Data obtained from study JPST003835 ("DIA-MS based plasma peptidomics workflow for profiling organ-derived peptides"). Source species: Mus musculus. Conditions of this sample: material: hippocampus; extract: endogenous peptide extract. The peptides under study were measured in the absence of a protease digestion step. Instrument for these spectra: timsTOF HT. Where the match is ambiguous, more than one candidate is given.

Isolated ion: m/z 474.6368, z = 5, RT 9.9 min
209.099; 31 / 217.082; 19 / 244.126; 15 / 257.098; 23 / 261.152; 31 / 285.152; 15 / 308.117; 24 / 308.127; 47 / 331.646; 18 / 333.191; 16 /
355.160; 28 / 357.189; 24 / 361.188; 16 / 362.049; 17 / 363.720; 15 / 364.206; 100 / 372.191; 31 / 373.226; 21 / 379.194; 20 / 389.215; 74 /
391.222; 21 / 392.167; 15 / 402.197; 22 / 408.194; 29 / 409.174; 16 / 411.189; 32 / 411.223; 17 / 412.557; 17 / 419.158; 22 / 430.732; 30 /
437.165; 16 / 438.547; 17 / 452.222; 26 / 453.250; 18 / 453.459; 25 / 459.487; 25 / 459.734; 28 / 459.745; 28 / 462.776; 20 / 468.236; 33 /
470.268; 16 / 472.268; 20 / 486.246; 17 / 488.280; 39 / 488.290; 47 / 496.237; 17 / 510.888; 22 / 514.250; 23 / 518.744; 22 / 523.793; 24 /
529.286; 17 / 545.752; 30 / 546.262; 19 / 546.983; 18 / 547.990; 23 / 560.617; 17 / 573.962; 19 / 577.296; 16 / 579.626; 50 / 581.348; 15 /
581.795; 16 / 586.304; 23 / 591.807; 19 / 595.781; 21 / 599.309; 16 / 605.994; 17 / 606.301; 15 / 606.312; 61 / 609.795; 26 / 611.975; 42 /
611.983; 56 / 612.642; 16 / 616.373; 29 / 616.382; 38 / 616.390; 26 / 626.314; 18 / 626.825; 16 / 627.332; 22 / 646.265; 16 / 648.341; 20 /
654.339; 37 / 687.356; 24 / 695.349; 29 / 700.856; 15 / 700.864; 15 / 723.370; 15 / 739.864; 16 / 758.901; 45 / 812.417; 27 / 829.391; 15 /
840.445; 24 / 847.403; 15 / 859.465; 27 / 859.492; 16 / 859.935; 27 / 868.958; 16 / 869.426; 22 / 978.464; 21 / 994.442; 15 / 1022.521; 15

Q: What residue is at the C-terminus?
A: That is lysine (K).

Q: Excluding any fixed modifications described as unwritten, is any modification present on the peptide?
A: None.

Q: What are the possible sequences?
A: {"ESGYVPGYKHAGTYDQKVQGGK": 0.99}

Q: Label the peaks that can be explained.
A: b2 (217.082) | y3-NH3 (244.126) | y3 (261.152) | y7-NH3++ (364.206) | y4-NH3 (372.191) | y4 (389.215) | a4 (409.174) | b4-H2O (419.158) | b4 (437.165) | internal GYKH (486.246) | y5 (488.280) | y15+++ (560.617) | y16+++ (579.626) | y11-H2O++ (581.795) | y17+++ (611.983) | y6 (616.382) | y12++ (626.314) | internal PGYKHA (654.339) | y14++ (758.901) | y15++ (840.445) | y8 (859.465) | y16-H2O++ (859.935) | y9 (1022.521)